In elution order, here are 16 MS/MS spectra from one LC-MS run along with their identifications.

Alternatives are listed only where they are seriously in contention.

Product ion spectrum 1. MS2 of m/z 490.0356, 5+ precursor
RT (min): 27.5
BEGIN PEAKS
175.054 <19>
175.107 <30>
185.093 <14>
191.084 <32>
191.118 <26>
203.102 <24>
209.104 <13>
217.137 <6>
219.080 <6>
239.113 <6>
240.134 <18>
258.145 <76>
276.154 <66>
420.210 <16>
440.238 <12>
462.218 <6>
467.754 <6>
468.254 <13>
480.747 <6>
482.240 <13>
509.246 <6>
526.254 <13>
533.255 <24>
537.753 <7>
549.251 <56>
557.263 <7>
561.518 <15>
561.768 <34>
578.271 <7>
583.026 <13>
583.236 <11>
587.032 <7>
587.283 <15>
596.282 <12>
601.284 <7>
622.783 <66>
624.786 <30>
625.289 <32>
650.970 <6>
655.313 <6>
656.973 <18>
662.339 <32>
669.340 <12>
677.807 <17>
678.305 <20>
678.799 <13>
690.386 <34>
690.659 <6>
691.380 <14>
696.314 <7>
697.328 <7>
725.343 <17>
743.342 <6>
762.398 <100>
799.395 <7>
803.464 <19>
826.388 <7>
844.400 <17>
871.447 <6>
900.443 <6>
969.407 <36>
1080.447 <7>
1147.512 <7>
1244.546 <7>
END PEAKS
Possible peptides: {"TTAAHTQSFKQPSC[+57.0215]THISADEK at M+1": "high"}
Mods: carbamidomethylation on C14 | Source protein: MAX gene-associated protein (MGA, Q8IWI9) | Protein's organism: Homo sapiens | Residues whose order the peaks leave open: A3-H5, T6-Q11, S13-C14, A19-D20, E21-K22
Identified fragments: a2 175.11, b2-H2O 185.09, b2 203.10, y2-H2O 258.15, y2 276.15, y4 462.22, b5 482.24, y5 549.25, y11++ 622.78, y17+++ 655.31, y6 662.34, y12-H2O++ 677.81, y12-NH3++ 678.31, int(PSC[+57.0215]THI) 696.31, y7 799.40, y8 900.44, y10 1147.51, y11 1244.55

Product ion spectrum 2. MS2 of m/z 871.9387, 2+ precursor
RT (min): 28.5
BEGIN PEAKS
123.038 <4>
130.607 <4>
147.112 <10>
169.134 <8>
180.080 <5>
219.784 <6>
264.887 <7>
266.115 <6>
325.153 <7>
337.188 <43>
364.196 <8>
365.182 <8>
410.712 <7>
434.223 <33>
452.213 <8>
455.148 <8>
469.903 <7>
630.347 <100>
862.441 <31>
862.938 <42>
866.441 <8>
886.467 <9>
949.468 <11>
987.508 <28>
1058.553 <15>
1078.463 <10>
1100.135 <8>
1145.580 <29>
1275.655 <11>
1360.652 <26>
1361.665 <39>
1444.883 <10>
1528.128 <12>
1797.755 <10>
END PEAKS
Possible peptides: {"QGPVSQSATQQPVTADK at M+1": "high"}
Mods: none | Source protein: WW domain-containing adapter protein with coiled-coil (WAC, Q9BTA9) | Protein's organism: Homo sapiens | Residues whose order the peaks leave open: Q1-V4, S5-Q6, P12-V13, T14-D16
Identified fragments: y1 147.11, b3-NH3 266.12, b4-H2O 364.20, b4-NH3 365.18, y4 434.22, b5-NH3 452.21, y6 630.35, precursor-H2O++ 862.44, precursor-NH3++ 862.94, y8 886.47, y9 987.51, y10 1058.55, y11 1145.58, y13 1360.65, y13 isotope 1361.67

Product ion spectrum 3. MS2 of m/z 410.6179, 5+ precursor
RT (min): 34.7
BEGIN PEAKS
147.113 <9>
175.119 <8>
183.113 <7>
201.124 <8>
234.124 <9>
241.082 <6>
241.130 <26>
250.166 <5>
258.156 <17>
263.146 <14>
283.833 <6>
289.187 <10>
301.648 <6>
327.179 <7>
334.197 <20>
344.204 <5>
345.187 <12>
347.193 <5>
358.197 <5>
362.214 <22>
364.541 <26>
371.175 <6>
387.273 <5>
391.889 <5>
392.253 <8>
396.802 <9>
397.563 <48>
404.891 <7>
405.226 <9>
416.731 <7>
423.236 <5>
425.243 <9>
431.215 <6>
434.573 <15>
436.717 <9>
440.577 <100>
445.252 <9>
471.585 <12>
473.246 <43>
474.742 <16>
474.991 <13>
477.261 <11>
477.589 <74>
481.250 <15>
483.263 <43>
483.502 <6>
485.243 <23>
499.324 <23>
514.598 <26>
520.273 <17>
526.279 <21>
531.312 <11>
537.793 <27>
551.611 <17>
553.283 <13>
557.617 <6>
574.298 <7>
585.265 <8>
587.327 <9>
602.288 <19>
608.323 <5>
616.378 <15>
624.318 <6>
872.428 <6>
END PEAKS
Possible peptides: {"TRSQEQEVLERGGRFTR": "very high"}
Mods: none | Precursor error: +1.0 ppm | Source protein: Apoptotic chromatin condensation inducer in the nucleus (ACIN1, Q9UKV3) | Protein's organism: Homo sapiens | Residues whose order the peaks leave open: T1-R2, L9-E10, G12-R14, F15-T16
Identified fragments: y1 175.12, b2-NH3 241.13, b2 258.16, y7+++ 283.83, b5++ 301.65, b3-H2O 327.18, b3 345.19, y6++ 347.19, y9+++ 364.54, y10+++ 397.56, y3-H2O 405.23, y7-NH3++ 416.73, y3 423.24, y7++ 425.24, y11+++ 440.58, a4 445.25, b4 473.25, y8-NH3++ 481.25, y12+++ 483.26, y13+++ 526.28, y9-NH3++ 537.79, a5 574.30, b5-NH3 585.27, y10-NH3++ 587.33, b5 602.29

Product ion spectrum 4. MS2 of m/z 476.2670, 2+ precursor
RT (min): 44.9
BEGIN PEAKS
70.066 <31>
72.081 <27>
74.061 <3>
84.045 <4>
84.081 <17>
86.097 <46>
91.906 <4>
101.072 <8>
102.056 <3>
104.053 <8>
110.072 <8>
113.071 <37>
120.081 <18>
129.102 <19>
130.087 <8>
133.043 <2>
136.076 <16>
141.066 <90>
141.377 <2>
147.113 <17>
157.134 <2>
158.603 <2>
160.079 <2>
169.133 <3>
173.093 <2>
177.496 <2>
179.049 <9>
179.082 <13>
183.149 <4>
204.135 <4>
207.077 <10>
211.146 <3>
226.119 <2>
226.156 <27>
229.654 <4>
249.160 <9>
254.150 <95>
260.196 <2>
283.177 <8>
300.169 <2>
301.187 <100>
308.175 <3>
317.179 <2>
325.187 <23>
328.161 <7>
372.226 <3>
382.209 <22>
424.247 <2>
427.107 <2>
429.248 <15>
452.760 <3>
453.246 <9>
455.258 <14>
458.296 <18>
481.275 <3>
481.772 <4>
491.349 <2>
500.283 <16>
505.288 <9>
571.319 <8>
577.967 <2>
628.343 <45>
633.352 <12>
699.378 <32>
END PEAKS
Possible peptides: {"[+42.0106]-PLAGAAGAPGK": "very high"}
Mods: acetylation on the N-terminus | Precursor error: +1.0 ppm | Source protein: E3 SUMO-protein ligase CBX4 (CBX4, O00257) | Protein's organism: Homo sapiens | Residues whose order the peaks leave open: P1-L2
Identified fragments: imm P 70.07, imm K-NH3 84.08, imm L/I 86.10, y1-H2O 129.10, y1-NH3 130.09, y1 147.11, y2 204.14, int(GAP) 226.12, y3-H2O 283.18, y3 301.19, y4 372.23, y5 429.25, y6 500.28, y7 571.32, y8 628.34, y9 699.38

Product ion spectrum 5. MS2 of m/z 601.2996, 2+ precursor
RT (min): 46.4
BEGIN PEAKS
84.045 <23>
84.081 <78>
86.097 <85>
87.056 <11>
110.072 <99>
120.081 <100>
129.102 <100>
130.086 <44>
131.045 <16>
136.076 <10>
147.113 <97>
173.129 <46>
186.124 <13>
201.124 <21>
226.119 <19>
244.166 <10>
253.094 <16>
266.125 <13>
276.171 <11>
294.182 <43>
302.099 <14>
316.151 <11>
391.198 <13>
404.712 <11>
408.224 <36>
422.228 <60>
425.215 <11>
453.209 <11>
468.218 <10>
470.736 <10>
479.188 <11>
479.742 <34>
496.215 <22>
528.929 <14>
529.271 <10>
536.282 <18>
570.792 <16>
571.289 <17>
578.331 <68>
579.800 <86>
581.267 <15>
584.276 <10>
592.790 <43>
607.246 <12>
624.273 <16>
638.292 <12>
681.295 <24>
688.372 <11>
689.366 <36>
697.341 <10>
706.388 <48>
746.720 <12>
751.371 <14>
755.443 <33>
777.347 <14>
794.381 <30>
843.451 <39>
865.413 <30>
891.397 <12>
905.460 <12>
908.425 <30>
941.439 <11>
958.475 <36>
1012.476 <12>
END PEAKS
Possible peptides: {"[+43.0058]-SLDHQGINFK": "very high"}
Mods: carbamylation on the N-terminus | Precursor error: -3.4 ppm | Source protein: Paired amphipathic helix protein Sin3a (SIN3A, Q96ST3) | Protein's organism: Homo sapiens | Residues whose order the peaks leave open: none
Identified fragments: imm Q-NH3 84.05, imm K-NH3 84.08, imm L/I 86.10, imm N 87.06, imm H 110.07, imm F 120.08, y1-H2O 129.10, y1-NH3 130.09, b1 131.05, y1 147.11, b2-H2O 226.12, int(DH) 253.09, int(HQ) 266.13, y2-H2O 276.17, y2 294.18, y3-NH3 391.20, y3 408.22, y7++ 422.23, a4 468.22, y8-H2O++ 470.74, y8++ 479.74, b4 496.22, y9++ 536.28, y5 578.33, precursor-NH3++ 592.79, b5-NH3 607.25, b5 624.27, b6 681.30, y6-NH3 689.37, y6 706.39, b7-NH3 777.35, b7 794.38, y7 843.45, b8-NH3 891.40, b8 908.43, y8 958.48

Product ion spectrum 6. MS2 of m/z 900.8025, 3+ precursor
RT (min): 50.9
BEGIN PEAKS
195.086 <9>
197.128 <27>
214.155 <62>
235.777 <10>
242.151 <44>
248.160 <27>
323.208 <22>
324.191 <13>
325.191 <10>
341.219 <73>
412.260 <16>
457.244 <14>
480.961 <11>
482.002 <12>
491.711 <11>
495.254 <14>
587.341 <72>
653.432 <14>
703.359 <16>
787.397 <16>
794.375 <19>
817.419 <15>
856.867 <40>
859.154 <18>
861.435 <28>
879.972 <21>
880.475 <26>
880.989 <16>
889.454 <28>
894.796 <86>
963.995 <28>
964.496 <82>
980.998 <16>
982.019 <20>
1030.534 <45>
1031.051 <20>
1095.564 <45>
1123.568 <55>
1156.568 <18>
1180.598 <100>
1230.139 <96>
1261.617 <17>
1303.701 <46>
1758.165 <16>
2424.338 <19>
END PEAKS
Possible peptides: {"QLVNGEVSDERVAPNFKTEPIETK": "high"}
Mods: none | Precursor error: +3.3 ppm | Source protein: Remodeling and spacing factor 1 (RSF1, Q96T23) | Protein's organism: Homo sapiens | Residues whose order the peaks leave open: Q1-L2, G5-E6, S8-D9, E10-A13, P14-K17, T18-E19, P20-E22, T23-K24
Identified fragments: a2 214.16, b2 242.15, y2 248.16, b3-H2O 323.21, b3-NH3 324.19, b3 341.22, b5-NH3 495.25, y5 587.34, y21+++ 787.40, y7 817.42, y15++ 879.97, y15++ isotope 880.48, precursor-H2O+++ 894.80, y17++ 981.00, y18++ 1030.53, y20++ 1123.57, y21++ 1180.60, y22++ 1230.14, y11 1303.70

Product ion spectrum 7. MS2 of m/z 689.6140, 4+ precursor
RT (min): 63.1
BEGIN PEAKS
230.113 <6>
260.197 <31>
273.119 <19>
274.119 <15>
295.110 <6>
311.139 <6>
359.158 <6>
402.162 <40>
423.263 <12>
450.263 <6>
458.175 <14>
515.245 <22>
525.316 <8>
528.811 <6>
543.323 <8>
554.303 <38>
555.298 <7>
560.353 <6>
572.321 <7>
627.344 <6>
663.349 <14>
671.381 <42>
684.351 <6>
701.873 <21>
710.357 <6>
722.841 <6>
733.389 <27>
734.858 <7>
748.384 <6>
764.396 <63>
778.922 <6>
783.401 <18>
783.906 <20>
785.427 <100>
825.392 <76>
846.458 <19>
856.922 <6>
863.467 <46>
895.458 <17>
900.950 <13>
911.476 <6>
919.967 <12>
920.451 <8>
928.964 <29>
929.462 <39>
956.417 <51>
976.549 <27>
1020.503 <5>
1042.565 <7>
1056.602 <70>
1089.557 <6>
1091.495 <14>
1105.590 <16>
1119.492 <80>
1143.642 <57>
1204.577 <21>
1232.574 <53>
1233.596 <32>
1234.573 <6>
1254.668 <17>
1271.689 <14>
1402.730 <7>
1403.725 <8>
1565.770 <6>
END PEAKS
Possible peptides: {"LRATTQNLGSFYMQSPLLNSEQKK at M+1": "high"}
Mods: none | Source protein: Zinc finger protein 518A (ZNF518A, Q6AHZ1) | Protein's organism: Homo sapiens | Residues whose order the peaks leave open: L1-T5, G9-S10, P16-L17, N19-K24
Identified fragments: b5-H2O 525.32, y9++ 528.81, b5 543.32, y10++ 572.32, y11-H2O++ 627.34, b6 671.38, y12++ 701.87, y6 733.39, y13++ 783.40, y13++ isotope 783.91, b7 785.43, y7 846.46, y14++ 856.92, y16-H2O++ 919.97, y16-NH3++ 920.45, y16++ 928.96, y16++ isotope 929.46, b10 1042.57, y9 1056.60, y10 1143.64, y11-NH3 1254.67, y11 1271.69, y12 1402.73, y12 isotope 1403.73, y13 1565.77

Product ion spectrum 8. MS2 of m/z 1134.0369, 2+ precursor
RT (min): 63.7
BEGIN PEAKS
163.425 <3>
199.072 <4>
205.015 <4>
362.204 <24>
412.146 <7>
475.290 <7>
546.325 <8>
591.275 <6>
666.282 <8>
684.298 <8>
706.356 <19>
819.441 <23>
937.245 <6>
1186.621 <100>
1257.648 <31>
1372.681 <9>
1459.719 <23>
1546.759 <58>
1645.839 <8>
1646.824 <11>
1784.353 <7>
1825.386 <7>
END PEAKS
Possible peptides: {"SSQGSSSVSSDAPGNVLC[+57.0215]ALSQK at M+1": "high"}
Mods: carbamidomethylation on C18 | Source protein: Zinc finger and BTB domain-containing protein 21 (ZBTB21, Q9ULJ3) | Protein's organism: Homo sapiens | Residues whose order the peaks leave open: S1-S7, P13-V16, S21-K23
Identified fragments: y3 362.20, y4 475.29, y5 546.33, y6 706.36, y7 819.44, y11 1186.62, y12 1257.65, y13 1372.68, y14 1459.72, y15 1546.76, y16 1645.84

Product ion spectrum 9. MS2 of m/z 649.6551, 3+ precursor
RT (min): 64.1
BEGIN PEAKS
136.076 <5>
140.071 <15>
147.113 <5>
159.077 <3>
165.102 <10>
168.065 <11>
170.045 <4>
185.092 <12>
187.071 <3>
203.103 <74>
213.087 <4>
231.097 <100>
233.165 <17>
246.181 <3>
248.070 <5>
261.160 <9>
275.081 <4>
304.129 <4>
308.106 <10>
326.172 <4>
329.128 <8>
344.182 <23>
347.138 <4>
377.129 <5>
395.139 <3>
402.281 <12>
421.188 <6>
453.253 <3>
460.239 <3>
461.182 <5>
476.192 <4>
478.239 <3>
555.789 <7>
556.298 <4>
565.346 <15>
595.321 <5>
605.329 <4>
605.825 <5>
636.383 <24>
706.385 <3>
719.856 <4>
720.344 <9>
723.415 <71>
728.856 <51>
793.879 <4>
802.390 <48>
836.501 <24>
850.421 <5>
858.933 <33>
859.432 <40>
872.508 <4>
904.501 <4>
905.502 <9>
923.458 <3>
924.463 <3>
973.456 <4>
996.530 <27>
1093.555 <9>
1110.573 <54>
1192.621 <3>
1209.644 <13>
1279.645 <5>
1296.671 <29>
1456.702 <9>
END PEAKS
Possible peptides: {"TELFC[+57.0215]SVNC[+57.0215]LSAYRVK": "very high"}
Mods: carbamidomethylation on C5 and carbamidomethylation on C9 | Precursor error: +2.3 ppm | Source protein: Zinc finger MYM-type protein 4 (ZMYM4, Q5VZL5) | Protein's organism: Homo sapiens | Residues whose order the peaks leave open: none
Identified fragments: imm Y 136.08, y1 147.11, int(SA) 159.08, a2 203.10, b2-H2O 213.09, b2 231.10, int(LF-CO) 233.17, y2 246.18, int(C[+57.0215]S) 248.07, int(LF) 261.16, int(NC[+57.0215]) 275.08, int(FC[+57.0215]) 308.11, b3-H2O 326.17, int(C[+57.0215]SV-H2O) 329.13, b3 344.18, int(C[+57.0215]SV) 347.14, int(FC[+57.0215]S-H2O) 377.13, int(FC[+57.0215]S) 395.14, y3 402.28, int(LFC[+57.0215]) 421.19, int(C[+57.0215]SVN) 461.18, int(SAYR) 478.24, y9++ 555.79, y4 565.35, y10++ 605.33, y10++ isotope 605.83, y5 636.38, y6-NH3 706.39, y12-H2O++ 719.86, y12-NH3++ 720.34, y6 723.42, y12++ 728.86, y13-NH3++ 793.88, y13++ 802.39, y7 836.50, y14-NH3++ 850.42, y14++ 858.93, y14++ isotope 859.43, y15++ 923.46, y8 996.53, y9-NH3 1093.56, y9 1110.57, y10-NH3 1192.62, y10 1209.64, y11-NH3 1279.65, y11 1296.67, y12 1456.70

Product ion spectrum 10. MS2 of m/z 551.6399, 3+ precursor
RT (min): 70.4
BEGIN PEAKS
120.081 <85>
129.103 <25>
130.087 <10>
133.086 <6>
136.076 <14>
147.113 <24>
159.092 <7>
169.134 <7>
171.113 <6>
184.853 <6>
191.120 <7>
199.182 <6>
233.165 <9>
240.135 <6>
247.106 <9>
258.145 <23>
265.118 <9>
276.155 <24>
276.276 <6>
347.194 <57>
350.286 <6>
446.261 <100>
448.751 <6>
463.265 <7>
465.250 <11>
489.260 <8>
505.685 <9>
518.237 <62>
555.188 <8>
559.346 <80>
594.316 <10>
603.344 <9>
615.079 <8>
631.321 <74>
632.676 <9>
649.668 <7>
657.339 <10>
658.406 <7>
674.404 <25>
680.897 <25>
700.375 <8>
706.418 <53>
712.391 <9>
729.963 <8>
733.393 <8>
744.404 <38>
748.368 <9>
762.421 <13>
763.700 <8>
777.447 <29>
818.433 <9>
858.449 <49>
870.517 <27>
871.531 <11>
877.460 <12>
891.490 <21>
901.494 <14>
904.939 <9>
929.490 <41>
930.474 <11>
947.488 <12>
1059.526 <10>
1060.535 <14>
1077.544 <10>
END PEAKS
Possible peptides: {"EYSRLLNAFIVAEK": "very high"}
Mods: none | Precursor error: +2.7 ppm | Source protein: Centromere protein L (CENPL, Q8N0S6) | Protein's organism: Homo sapiens | Residues whose order the peaks leave open: E1-Y2, S3-L6
Identified fragments: imm F 120.08, y1-H2O 129.10, y1-NH3 130.09, imm Y 136.08, y1 147.11, int(VA) 171.11, y2-H2O 258.15, a2 265.12, y2 276.16, y3 347.19, y4 446.26, b8-H2O++ 465.25, b4-H2O 518.24, y5 559.35, b5-H2O 631.32, y12++ 680.90, y6 706.42, b6-H2O 744.40, b6 762.42, y7 777.45, b7-H2O 858.45, y8 891.49, b8-H2O 929.49, b8-NH3 930.47, b8 947.49, b9-NH3 1077.54

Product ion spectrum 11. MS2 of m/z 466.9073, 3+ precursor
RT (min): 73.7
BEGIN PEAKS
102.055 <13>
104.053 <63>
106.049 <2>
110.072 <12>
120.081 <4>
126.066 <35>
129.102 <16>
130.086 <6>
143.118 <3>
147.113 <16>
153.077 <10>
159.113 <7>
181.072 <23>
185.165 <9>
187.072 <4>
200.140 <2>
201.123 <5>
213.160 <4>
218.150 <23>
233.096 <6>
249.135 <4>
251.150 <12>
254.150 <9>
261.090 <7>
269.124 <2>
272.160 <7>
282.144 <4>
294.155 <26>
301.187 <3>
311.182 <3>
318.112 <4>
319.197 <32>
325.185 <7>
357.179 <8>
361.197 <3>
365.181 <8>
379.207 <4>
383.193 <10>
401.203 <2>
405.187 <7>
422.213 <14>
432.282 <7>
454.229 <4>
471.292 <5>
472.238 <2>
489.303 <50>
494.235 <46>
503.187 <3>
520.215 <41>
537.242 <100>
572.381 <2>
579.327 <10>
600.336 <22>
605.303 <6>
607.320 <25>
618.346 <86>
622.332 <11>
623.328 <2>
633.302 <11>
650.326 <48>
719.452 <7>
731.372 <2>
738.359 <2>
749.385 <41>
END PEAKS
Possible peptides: {"[+43.0058]-HLQDLMEGLTAK": "very high"}
Mods: carbamylation on the N-terminus | Precursor error: +2.0 ppm | Source protein: DNA topoisomerase 1 (TOP1, P11387) | Protein's organism: Homo sapiens | Residues whose order the peaks leave open: none
Identified fragments: imm E 102.06, imm M 104.05, imm H 110.07, y1-H2O 129.10, y1-NH3 130.09, y1 147.11, a1 153.08, b1 181.07, int(EG) 187.07, y2-H2O 200.14, y2-NH3 201.12, y2 218.15, int(ME-CO) 233.10, int(GLT-H2O) 254.15, int(ME) 261.09, b4++ 269.12, int(GLT) 272.16, b2 294.16, y3-H2O 301.19, int(MEG) 318.11, y3 319.20, int(LQD) 357.18, int(EGLT) 401.20, b3-NH3 405.19, b3 422.21, y4 432.28, y5-H2O 471.29, y5 489.30, b4-NH3 520.22, b4 537.24, y6-H2O 600.34, y6 618.35, a5 622.33, b5-NH3 633.30, b5 650.33, y7-H2O 731.37, y7 749.39

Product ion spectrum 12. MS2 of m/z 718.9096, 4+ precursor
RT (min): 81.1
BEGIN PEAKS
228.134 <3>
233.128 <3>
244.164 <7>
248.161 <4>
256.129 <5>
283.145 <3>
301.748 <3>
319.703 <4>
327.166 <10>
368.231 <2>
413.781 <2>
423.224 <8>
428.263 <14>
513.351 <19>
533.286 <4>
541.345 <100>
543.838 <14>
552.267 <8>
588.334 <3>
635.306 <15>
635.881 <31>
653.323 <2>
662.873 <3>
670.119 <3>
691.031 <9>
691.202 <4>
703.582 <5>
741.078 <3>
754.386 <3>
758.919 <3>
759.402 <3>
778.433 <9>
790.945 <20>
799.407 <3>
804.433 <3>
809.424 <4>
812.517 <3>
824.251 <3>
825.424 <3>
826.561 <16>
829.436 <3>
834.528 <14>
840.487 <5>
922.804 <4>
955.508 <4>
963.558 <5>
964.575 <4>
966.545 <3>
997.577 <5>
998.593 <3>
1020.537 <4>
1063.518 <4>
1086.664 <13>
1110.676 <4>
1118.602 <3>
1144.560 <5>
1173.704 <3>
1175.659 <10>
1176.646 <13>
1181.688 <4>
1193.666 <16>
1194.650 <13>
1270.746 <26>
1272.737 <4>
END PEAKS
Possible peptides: {"RSALIPPVEETVFYPSPYPIRSLIK": "very high"}
Mods: none | Precursor error: +6.8 ppm | Source protein: Presenilin-associated rhomboid-like protein, mitochondrial (PARL, Q9H300) | Protein's organism: Homo sapiens | Residues whose order the peaks leave open: R1-L4, E10-T11, F13-Y14, P17-Y18, P19-K25
Identified fragments: b6++ 319.70, b7++ 368.23, y7++ 413.78, int(PPVE) 423.22, b4 428.26, a5 513.35, b5 541.35, y9++ 543.84, int(PPVEE) 552.27, b11-H2O++ 588.33, y11++ 635.88, y13++ 790.95, y7 826.56, b8 834.53, y14++ 840.49, y16++ 955.51, b9 963.56, y9 1086.66, y10 1173.70, b11-H2O 1175.66, b11-NH3 1176.65, b11 1193.67, y11 1270.75

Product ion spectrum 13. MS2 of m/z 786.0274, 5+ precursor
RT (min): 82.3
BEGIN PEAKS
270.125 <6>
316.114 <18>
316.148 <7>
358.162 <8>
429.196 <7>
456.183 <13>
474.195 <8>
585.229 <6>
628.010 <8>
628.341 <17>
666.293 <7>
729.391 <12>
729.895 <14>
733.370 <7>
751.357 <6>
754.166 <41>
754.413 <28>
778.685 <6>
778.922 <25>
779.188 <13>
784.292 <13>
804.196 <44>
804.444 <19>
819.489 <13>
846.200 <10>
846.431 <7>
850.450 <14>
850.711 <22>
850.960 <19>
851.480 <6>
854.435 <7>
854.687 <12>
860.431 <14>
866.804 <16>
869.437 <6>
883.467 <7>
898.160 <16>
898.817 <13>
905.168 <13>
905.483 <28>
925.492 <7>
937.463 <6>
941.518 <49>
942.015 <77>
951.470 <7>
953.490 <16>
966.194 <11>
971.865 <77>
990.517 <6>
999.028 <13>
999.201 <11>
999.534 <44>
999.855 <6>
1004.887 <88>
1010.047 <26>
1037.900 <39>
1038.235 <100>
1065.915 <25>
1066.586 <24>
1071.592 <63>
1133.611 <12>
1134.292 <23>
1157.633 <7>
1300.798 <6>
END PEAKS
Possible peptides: {"VLEDAWTVVSLDNQRSAQFEHTVLITSRGAQILTK": "high"}
Mods: none | Precursor error: +7.9 ppm | Source protein: Methionine aminopeptidase 1D, mitochondrial (METAP1D, Q6UB28) | Protein's organism: Homo sapiens | Residues whose order the peaks leave open: V1-A5, S10-L11, N13-E20, H21-V23, L24-K35
Identified fragments: int(EDA) 316.11, int(SLD) 316.15, int(LED) 358.16, y15++ 819.49, y23+++ 866.80, y24+++ 905.17, y26+++ 971.87, y27+++ 1004.89, y28+++ 1037.90, y28+++ isotope 1038.24, y29+++ 1071.59, y30+++ 1133.61, y12 1300.80

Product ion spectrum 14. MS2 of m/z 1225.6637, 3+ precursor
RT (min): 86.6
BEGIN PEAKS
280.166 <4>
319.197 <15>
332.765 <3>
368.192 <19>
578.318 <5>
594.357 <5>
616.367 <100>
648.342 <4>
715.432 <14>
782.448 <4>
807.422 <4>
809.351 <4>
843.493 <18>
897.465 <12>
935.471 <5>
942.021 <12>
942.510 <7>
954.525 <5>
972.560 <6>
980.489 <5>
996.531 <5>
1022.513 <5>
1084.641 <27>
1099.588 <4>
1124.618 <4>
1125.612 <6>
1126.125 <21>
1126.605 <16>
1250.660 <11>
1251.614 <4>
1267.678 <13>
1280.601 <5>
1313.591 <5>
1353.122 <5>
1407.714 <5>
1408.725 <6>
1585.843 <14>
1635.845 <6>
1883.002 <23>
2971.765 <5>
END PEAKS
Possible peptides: {"DSTPVIANVVSLASAPAAQPTVNSNSVLQGAVPTVTAK": "high"}
Mods: none | Precursor error: +4.5 ppm | Source protein: Zinc finger MYM-type protein 4 (ZMYM4, Q5VZL5) | Protein's organism: Homo sapiens | Residues whose order the peaks leave open: D1-T3, P4-V9, S11-A13, S14-A15, P16-Q19, P20-V22, N23-V27, L28-Q29, G30-A31, P33-V35, T36-K38
Identified fragments: y3 319.20, int(PAAQ) 368.19, int(PVIANV) 594.36, y6 616.37, y7 715.43, y9 843.49, b9 897.47, y19++ 942.02, y10-NH3 954.53, b10 996.53, y11 1084.64, y35+++ 1124.62, y23++ 1125.61, b13-NH3 1250.66, b13 1267.68, b15-NH3 1408.73, y16 1585.84, y19 1883.00

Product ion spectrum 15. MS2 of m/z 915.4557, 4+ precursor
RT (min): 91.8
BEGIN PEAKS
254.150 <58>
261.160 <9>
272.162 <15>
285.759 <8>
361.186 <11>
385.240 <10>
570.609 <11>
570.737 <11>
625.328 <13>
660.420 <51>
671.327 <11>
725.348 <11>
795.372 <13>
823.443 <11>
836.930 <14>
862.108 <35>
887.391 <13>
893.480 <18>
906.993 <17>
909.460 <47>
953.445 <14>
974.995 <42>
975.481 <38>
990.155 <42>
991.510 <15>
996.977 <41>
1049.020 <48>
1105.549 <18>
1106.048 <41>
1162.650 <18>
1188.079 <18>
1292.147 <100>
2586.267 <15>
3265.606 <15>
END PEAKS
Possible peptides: {"GTLIGYSPEGTPLYNFMGDAFQHSSQSIPRFIK": "high"}
Mods: none | Precursor error: +0.3 ppm | Source protein: Proton-coupled zinc antiporter SLC30A5 (SLC30A5, Q8TAD4) | Protein's organism: Homo sapiens | Residues whose order the peaks leave open: G1-L3, G5-G10, P12-Y14, N15-F16, G18-D19, A20-H23, S24-I28, P29-K33
Identified fragments: b3-H2O 254.15, int(FI) 261.16, b3 272.16, b4 385.24, y5 660.42, y14++ 823.44, y16++ 909.46, y17++ 975.00, b10 975.48, y19++ 1105.55, y19++ isotope 1106.05, y10 1162.65, y22++ 1292.15

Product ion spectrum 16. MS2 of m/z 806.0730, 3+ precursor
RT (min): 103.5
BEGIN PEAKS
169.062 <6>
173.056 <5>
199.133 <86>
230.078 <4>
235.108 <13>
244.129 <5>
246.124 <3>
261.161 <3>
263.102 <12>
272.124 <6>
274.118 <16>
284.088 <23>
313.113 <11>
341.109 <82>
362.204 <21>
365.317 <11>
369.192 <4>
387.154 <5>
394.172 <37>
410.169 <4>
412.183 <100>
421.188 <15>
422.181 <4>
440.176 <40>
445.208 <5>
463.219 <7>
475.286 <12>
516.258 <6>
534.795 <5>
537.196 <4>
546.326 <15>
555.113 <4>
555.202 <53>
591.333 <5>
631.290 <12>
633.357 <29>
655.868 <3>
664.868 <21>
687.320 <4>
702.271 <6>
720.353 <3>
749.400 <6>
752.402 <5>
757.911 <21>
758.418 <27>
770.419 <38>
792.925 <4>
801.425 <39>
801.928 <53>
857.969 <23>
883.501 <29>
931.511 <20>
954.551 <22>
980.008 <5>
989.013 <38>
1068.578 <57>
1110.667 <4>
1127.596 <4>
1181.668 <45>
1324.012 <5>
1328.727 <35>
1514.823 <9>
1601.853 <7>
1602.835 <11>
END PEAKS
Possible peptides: {"[-17.0265]-QGDGVDFLSWFLNALHSALGGTK": "very high"}
Mods: cyclisation to pyroglutamate on the N-terminus | Precursor error: +4.7 ppm | Source protein: Ubiquitin carboxyl-terminal hydrolase 39 (USP39, Q53GS9) | Protein's organism: Homo sapiens | Residues whose order the peaks leave open: Q1-G2, G20-K23
Identified fragments: b2 169.06, int(GD) 173.06, int(GDG) 230.08, int(DF-CO) 235.11, int(SW-CO) 246.12, int(FL) 261.16, int(DF) 263.10, int(DGV) 272.12, int(SW) 274.12, b3 284.09, a4 313.11, b4 341.11, y4 362.20, int(DGVD) 387.15, a5 412.18, int(SWF) 421.19, b5 440.18, int(DFLS) 463.22, y5 475.29, y11++ 534.80, b6-H2O 537.20, y6 546.33, b6 555.20, y12++ 591.33, y7 633.36, y13-H2O++ 655.87, y13++ 664.87, b7 702.27, y14-NH3++ 749.40, y8-H2O 752.40, y14++ 757.91, y14++ isotope 758.42, y8 770.42, y15-NH3++ 792.93, y15++ 801.43, y15++ isotope 801.93, y16++ 857.97, y9 883.50, y17++ 931.51, y10 954.55, y18-H2O++ 980.01, y18++ 989.01, y11 1068.58, y12 1181.67, y13 1328.73, y14 1514.82, y15 1601.85

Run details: Derived from Homo sapiens. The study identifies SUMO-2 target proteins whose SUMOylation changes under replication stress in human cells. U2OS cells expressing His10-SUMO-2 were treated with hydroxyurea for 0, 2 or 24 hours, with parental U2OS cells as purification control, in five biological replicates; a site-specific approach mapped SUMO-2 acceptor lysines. Conditions of this sample: strain: U2OS; treatment: hydroxyurea; time: 2 h; extract: His10-SUMO-2 conjugate purification (denaturing). Protease: trypsin. For these spectra the fragmentation method was HCD.